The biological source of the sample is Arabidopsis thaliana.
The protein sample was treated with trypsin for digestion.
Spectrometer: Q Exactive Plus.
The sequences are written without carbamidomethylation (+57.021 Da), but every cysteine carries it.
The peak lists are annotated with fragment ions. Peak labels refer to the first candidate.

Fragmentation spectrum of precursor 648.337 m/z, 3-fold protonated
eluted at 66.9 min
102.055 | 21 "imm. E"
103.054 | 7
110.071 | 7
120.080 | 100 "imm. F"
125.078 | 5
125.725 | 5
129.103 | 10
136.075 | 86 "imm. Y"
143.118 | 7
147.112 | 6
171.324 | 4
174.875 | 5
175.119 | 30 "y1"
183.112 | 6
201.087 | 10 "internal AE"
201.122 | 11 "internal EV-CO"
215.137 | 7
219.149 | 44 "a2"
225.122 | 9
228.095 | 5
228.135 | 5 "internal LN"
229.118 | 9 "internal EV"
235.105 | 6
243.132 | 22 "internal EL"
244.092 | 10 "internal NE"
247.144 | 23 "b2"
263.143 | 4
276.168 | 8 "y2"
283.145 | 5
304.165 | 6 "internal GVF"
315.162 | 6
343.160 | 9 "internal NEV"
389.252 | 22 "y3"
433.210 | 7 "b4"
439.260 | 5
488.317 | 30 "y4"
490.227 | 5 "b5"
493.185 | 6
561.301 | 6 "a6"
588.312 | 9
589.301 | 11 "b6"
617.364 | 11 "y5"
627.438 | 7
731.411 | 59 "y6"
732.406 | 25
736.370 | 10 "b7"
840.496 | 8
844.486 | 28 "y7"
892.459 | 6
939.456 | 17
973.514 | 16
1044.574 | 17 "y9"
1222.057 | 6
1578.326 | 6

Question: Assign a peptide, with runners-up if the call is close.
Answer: FVADGVFYAELNEVLTR [very strong, 99%]

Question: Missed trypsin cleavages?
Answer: None were missed.

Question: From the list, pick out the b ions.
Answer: b2, b4, b5, b6 and b7.